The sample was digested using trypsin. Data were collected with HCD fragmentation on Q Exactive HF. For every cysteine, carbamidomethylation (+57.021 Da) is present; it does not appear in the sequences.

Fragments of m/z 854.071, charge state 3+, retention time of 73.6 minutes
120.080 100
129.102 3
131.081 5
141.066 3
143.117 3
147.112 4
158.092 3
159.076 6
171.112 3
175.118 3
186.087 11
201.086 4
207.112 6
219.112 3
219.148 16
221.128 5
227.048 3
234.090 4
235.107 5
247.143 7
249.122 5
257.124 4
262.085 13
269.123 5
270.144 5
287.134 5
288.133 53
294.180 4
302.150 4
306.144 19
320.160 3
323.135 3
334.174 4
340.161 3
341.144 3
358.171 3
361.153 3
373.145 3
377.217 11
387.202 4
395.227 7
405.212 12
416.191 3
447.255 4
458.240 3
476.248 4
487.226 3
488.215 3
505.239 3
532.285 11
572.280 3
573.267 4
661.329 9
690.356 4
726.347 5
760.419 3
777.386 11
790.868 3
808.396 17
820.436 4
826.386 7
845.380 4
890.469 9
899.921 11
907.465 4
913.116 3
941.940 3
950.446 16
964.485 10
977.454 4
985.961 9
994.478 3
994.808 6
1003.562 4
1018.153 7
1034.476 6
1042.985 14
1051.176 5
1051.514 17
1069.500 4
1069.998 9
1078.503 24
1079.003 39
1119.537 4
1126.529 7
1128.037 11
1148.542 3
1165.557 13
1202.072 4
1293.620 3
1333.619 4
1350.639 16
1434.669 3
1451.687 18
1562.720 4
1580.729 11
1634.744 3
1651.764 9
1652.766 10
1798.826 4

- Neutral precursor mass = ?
  The neutral mass is 2559.191 Da, from (m/z − 1.00728) × 3.

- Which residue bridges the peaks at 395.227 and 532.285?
  Spacing 137.058 -> histidine (H), residue mass 137.059.

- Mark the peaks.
  y1 +K (147.112), y2 +F (294.180), y3 +T (395.227), y4 +H (532.285), y6 +FE (808.396), y7 +V (907.465), y8 +G (964.485), y9 +S (1051.514), y10 +N (1165.557), y11 +Q (1293.620), y12 +G (1350.639), y13 +T (1451.687), y13++ (726.347), y14 +E (1580.729), y14++ (790.868), y15 +A (1651.764), y15++ (826.386), y16 +F (1798.826), y16++ (899.921), y17++ +T (950.446), y18++ +A (985.961), y19++ +N (1042.985), y20++ +A (1078.503), y21++ +V (1128.037), b2 +AS (159.076), b3 +F (306.144), b4 +V (405.212), b5 +A (476.248), b7 +NA (661.329), y1-H2O (129.102), y3-H2O (377.217), y10-NH3 (1148.542), y12-NH3 (1333.619), y13-NH3 (1434.669), y14-H2O (1562.720), y15-NH3 (1634.744), y18-NH3++ (977.454), y20-H2O++ (1069.500), y20-NH3++ (1069.998), b2-H2O (141.066), b3-H2O (288.133), b4-H2O (387.202), b5-H2O (458.240), b6-H2O (572.280), b6-NH3 (573.267), a2 (131.081), int(VA-CO) (143.117), int(AN-CO) (158.092), int(VA) (171.112), int(AN) (186.087), int(AE) (201.086), int(SF-CO) (207.112), int(FA) (219.112), int(FV-CO) (219.148), int(TF-CO) (221.128), int(SF) (235.107), int(FV) (247.143), int(TF) (249.122), int(ANA) (257.124), int(NAT-H2O) (269.123), int(NAT) (287.134), int(ATF-H2O) (302.150), int(ATF) (320.160), int(SFV) (334.174), int(ANAT) (358.171), F immonium (120.080), y20++ isotope (1079.003), y15 isotope (1652.766)

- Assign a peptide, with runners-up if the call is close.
  ASFVANATFAETGQNSGVFEHTFK [0.99]

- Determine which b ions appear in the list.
  b2, b3, b4, b5 and b7.

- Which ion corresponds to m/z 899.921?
  The peak at m/z 899.921 is assigned to y16++, which represents the last 16 residues (FAETGQNSGVFEHTFK), charge 2+.